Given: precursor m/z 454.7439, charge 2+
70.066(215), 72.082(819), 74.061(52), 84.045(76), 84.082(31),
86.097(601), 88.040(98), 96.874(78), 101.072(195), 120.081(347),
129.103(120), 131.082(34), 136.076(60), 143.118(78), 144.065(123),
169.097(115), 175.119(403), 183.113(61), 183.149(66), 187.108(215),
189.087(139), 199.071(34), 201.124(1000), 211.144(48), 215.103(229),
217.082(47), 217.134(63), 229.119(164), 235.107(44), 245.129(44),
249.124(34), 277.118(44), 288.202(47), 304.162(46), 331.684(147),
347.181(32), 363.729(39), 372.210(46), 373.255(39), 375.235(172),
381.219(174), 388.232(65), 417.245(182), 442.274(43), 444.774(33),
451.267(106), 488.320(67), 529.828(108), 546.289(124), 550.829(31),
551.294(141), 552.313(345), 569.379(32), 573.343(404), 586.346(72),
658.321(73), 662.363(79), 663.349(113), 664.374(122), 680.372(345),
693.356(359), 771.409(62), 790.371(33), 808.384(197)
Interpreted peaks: 74.061 (immonium T), 84.045 (immonium Q-17), 86.097 (immonium L/I), 88.040 (a1), 101.072 (immonium Q), 136.076 (immonium Y), 175.119 (y1), 201.124 (a2), 229.119 (b2), 288.202 (y2), 331.684 (y5-18(2+)), 451.267 (y3), 552.313 (y4), 662.363 (y5-18), 663.349 (y5-17), 680.372 (y5)
Shortlist:
* DLQTYIR (prob. 0.90)
Modifications: none | Elemental formula: C40H65N11O13 | Theoretical neutral mass: 907.4763 Da | Mass error: -3.4 ppm | Intensity explained: 40% | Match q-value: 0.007

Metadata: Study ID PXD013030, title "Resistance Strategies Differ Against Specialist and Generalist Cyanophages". Experimental condition: organism: Synechococcus; treatment: cyanophage infection. Digestion enzyme: trypsin. Measured on Q Exactive (HCD).